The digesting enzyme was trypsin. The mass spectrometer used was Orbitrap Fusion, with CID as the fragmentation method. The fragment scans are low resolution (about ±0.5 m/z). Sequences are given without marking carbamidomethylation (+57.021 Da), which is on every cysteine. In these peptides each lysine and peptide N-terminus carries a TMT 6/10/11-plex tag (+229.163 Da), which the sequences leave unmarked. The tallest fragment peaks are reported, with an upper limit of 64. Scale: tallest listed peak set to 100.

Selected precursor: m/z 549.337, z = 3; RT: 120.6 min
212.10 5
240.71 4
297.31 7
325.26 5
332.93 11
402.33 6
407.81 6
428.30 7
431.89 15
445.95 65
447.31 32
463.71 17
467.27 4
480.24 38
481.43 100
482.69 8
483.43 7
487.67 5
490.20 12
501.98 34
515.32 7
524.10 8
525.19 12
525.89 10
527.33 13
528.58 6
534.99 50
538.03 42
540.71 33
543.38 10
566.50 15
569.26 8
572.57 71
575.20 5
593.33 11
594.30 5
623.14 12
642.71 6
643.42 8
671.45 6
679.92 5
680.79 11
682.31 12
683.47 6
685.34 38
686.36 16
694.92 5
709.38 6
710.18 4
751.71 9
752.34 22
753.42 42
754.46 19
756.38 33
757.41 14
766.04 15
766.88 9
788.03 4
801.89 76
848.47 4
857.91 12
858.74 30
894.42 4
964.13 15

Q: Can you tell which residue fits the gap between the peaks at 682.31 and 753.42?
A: The residue matching the gap of 71.11 is alanine (A), residue mass 71.04.

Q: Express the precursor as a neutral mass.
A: By the relation M = (m/z − 1.00728) × 3, M is 1644.989 Da.

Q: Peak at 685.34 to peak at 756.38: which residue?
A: The gap is 71.04, which matches alanine (A), residue mass 71.04.

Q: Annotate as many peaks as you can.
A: 515.32 = y4, 685.34 = y6 +LG, 756.38 = y7 +A, 447.31 = y8++ +H, 482.69 = y9++ +A, 569.26 = b3 +EPI, 682.31 = b4 +L, 753.42 = b5 +A, 445.95 = b6++ +H, 481.43 = b7++ +A, 538.03 = b8++ +L, 566.50 = b9++ +G, 623.14 = b10++ +L, 543.38 = p-H2O+++, 683.47 = b4 13C, 686.36 = y6 13C, 754.46 = b5 13C, 757.41 = y7 13C

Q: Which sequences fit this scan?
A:
1. EPILAHALGLLNR - 0.99

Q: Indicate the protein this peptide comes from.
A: Cleavage polyadenylation specificity factor (PAPYR_6886, A0ABQ8UEC4), residues 417 to 429.

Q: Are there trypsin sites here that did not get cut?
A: Missed cleavages: none.

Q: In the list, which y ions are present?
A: y4, y6, y7, y8 and y9.